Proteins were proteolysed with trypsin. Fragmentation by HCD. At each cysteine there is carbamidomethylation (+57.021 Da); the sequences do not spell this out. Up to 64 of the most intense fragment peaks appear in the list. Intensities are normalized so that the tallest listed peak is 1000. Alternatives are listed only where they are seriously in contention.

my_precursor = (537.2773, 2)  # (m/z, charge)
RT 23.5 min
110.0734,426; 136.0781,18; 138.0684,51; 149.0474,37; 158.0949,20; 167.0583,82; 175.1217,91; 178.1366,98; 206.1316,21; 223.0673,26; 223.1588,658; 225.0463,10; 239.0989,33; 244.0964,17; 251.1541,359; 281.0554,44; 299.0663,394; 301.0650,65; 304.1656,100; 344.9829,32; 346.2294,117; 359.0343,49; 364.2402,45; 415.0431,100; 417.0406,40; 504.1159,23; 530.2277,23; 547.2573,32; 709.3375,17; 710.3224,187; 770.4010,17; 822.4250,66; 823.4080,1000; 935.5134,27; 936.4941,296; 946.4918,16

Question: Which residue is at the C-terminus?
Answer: R, arginine.

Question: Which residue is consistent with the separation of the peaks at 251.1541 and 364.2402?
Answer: The step is 113.0861; leucine or isoleucine (L/I) has residue mass 113.0841 and matches it.

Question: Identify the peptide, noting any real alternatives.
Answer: HILYNEQ(deam)R
Assignment confidence: near certain

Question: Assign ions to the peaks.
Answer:
- 110.0734: imm. H
- 136.0781: imm. Y
- 158.0949: y1-NH3
- 175.1217: y1
- 223.1588: a2
- 244.0964: int(NE)
- 251.1541: b2
- 304.1656: y2
- 346.2294: b3-H2O
- 364.2402: b3
- 530.2277: y4-NH3
- 547.2573: y4
- 710.3224: y5
- 770.4010: b6
- 823.4080: y6
- 936.4941: y7

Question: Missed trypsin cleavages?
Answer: Missed sites: 0.